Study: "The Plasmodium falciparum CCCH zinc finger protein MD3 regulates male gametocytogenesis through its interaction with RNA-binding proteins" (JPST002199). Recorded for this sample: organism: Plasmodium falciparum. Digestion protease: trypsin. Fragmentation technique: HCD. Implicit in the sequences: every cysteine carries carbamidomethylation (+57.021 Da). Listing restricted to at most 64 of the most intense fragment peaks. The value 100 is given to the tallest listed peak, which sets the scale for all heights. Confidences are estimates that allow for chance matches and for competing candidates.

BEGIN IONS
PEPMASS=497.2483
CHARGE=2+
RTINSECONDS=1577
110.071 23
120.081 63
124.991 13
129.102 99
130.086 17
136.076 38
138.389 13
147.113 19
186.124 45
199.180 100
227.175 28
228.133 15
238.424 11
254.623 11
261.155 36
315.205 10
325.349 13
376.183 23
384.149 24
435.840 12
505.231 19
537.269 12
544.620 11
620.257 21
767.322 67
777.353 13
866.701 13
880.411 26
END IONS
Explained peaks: 147.11 is y1 +K, 261.16 is y2 +N, 376.18 is y3 +D, 505.23 is y4 +E, 620.26 is y5 +D, 767.32 is y6 +F, 880.41 is y7 +L, 227.18 is b2 +IL, 129.10 is y1-H2O, 130.09 is y1-NH3, 199.18 is a2, 120.08 is imm(F)
Matches:
1) ILFDEDNK	0.99
Error: +0.6 ppm
Intensity explained: 65%
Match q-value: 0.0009
Observed mass: 992.482 Da